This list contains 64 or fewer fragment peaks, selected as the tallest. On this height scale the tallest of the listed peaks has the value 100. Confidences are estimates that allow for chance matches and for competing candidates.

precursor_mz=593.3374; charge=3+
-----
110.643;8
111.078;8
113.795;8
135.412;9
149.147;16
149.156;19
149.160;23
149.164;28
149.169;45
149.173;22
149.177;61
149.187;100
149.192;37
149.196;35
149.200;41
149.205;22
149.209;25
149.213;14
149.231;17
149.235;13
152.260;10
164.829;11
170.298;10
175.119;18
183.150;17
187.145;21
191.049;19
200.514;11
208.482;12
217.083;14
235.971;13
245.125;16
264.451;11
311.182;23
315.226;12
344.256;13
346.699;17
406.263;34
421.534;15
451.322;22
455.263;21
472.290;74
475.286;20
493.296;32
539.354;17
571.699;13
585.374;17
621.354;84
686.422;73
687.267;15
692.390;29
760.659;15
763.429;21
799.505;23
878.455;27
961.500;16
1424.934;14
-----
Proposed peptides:
1. (tmtpro)-TSQAADTLTIPLSR (0.99)
Elemental formula: C70[13C]7H133N19[15N]2O26; Calculated mass: 1776.9906 Da; Share of listed intensity explained: 37%; Backbone bonds with an ion: 11 of 13; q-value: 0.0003; Source protein: HECT domain E3 ubiquitin protein ligase 4 (Hectd4, E9Q2E4); Observed mass: 1776.990 Da
What each peak is:
| m/z | ion |
|---|---|
| 175.119 | y1 |
| 472.290 | y4 |
| 585.374 | y5 |
| 686.422 | y6 |
| 799.505 | y7 |
| 406.263 | b1 |
| 493.296 | b2 |
| 621.354 | b3 |
| 692.390 | b4 |
| 763.429 | b5 |
| 878.455 | b6 |
| 245.125 | y2-NH3 |
| 455.263 | y4-NH3 |
| 475.286 | b2-H2O |
| 961.500 | b7-H2O |

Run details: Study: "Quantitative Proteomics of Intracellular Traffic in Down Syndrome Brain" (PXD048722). The sample was prepared from Mus musculus. The sample: strain: Ts65Dn x B6C3F1 offspring; material: cerebral cortex synaptic fraction; extract: Triton-insoluble synaptic fraction. Proteins were cut into peptides with trypsin. Tandem mass spectra were obtained on Orbitrap Fusion.